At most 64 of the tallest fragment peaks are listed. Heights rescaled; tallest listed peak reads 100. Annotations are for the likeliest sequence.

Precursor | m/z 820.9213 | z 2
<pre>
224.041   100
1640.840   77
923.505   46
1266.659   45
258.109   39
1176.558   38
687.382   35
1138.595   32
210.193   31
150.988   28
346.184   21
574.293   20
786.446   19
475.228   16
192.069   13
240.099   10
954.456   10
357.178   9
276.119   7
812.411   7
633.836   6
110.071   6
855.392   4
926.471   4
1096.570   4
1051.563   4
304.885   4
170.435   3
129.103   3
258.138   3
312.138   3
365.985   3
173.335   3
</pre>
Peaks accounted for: 110.071 immonium H; 258.109 b3-H2O; 276.119 b3; 346.184 y3; 357.178 b4-H2O; 475.228 y4; 574.293 y5; 633.836 y12++; 687.382 y6; 786.446 y7; 812.411 parent-NH3++; 855.392 b9; 923.505 y8; 926.471 a10; 954.456 b10; 1051.563 y9; 1138.595 y10; 1266.659 y12; 1640.840 parent
Top candidate: SSTVGASQHVIVENGR
Reliability: secure
PTMs: none | Formula: C67H113N23O25 | Theoretical neutral mass: 1639.8278 Da | Explained intensity: 62% | Bond coverage: 10 of 15 | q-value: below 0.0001 | Protein: UPF0047 protein YugU (yugU, O05243) | Species: Bacillus subtilis | Neutral mass: 1639.828 Da | Order taken from the database: S1-T3, G5-A6, N14-R16

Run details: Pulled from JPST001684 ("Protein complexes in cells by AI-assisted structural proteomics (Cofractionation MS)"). Source species: Bacillus subtilis subsp. subtilis str. 168. Sample conditions: strain: 168. Proteins were subjected to digestion with trypsin. Acquisition was done on Q Exactive.